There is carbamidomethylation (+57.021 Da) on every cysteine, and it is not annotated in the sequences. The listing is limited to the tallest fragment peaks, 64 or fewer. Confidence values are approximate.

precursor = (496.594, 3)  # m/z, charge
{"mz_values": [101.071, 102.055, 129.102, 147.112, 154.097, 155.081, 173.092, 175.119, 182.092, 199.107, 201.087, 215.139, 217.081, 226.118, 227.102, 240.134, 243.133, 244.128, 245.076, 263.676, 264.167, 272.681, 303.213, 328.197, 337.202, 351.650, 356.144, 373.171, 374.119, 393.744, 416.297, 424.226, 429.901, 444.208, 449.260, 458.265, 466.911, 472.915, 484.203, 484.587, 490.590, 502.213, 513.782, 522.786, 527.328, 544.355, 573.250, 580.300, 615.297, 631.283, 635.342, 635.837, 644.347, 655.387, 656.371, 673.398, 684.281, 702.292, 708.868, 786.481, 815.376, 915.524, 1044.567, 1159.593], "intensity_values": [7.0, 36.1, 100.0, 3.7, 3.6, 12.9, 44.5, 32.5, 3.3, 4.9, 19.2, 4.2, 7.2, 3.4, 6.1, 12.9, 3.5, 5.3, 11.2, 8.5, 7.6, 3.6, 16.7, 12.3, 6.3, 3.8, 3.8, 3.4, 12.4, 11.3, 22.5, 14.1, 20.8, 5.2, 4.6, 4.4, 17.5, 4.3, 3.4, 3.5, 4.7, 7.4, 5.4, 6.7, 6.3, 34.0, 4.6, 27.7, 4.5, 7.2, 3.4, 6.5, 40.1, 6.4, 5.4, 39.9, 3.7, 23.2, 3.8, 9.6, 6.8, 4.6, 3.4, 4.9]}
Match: AEKDEEIEQLKR (99%)
Formula: C62H106N18O24 | Calculated mass: 1486.7627 Da | Share of listed intensity explained: 73% | From protein: Myosin-3 (MYH3, P11055) | Residues: 1578-1589 | Taxon: Homo sapiens | Neutral mass: 1486.760 Da | Residues whose order the peaks leave open: none
Peaks accounted for: 175.119 = y1 +R; 303.213 = y2 +K; 416.297 = y3 +L; 544.355 = y4 +Q; 272.681 = y4++; 673.398 = y5 +E; 337.202 = y5++; 786.481 = y6 +I; 393.744 = y6++; 915.524 = y7 +E; 458.265 = y7++; 1044.567 = y8 +E; 522.786 = y8++; 1159.593 = y9 +D; 580.300 = y9++; 644.347 = y10++ +K; 429.901 = y10+++; 708.868 = y11++ +E; 472.915 = y11+++; 201.087 = b2 +AE; 444.208 = b4 +KD; 573.250 = b5 +E; 702.292 = b6 +E; 351.650 = b6++; 815.376 = b7 +I; 527.328 = y4-NH3; 264.167 = y4-NH3++; 655.387 = y5-H2O; 656.371 = y5-NH3; 328.197 = y5-H2O++; 449.260 = y7-H2O++; 513.782 = y8-H2O++; 635.342 = y10-H2O++; 635.837 = y10-NH3++; 684.281 = b6-H2O; 173.092 = a2; 490.590 = precursor-H2O+++; 215.139 = int EI-CO; 217.081 = int DE-CO; 243.133 = int EI; 244.128 = int KD; 245.076 = int DE; 373.171 = int EKD; 374.119 = int DEE; 502.213 = int EKDE; 101.071 = immonium Q; 102.055 = immonium E

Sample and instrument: Taxonomy: Homo sapiens. Sample conditions: method: strong cation exchange fractionation; extract: strong cation exchange peptide fraction; fraction: SCX fraction 5. Fragmentation technique: HCD.